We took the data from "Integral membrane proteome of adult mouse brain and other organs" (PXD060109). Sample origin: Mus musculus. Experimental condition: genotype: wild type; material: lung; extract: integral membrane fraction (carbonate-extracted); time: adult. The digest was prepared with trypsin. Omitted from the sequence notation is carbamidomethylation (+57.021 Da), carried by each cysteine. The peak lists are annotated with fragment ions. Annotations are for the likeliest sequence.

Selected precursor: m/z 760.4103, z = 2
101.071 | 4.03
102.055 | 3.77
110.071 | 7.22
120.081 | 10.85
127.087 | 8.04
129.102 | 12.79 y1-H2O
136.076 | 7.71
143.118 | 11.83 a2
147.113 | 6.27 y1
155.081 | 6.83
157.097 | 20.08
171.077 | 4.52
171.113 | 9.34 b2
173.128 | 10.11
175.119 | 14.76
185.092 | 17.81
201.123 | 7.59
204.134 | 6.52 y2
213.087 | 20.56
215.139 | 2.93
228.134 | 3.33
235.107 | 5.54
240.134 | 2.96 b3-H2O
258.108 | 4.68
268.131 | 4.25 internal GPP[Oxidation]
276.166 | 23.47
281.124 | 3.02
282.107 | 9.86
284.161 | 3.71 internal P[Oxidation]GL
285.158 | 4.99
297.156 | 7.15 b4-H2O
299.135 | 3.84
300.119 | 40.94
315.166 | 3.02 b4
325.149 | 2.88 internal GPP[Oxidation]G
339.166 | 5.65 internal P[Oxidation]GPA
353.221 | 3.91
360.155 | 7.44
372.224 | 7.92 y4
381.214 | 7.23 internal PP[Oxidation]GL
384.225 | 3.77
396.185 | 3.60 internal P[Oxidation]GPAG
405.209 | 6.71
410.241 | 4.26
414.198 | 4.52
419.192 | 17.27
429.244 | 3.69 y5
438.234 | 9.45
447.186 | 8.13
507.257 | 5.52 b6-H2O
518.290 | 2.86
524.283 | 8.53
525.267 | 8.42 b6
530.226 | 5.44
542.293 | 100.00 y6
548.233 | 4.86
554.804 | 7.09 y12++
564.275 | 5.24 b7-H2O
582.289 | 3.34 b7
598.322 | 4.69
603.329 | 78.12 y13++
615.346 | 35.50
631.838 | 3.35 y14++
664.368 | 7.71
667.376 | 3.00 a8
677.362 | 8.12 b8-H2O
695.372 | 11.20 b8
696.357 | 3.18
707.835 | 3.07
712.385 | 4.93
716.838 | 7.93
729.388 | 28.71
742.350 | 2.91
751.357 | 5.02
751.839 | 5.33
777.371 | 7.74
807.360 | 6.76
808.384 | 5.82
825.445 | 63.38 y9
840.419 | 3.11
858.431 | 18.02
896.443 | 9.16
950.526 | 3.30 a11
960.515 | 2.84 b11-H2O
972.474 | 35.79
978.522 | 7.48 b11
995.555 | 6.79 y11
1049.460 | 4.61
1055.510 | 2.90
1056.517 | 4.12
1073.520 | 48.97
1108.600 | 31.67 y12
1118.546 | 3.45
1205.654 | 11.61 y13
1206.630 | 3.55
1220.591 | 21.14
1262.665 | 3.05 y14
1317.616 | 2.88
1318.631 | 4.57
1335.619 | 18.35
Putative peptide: GLSGPP[Oxidation]GLP[Oxidation]GIP[Oxidation]GPAGK (favoured, 75%)
Neutral mass: 1518.806 Da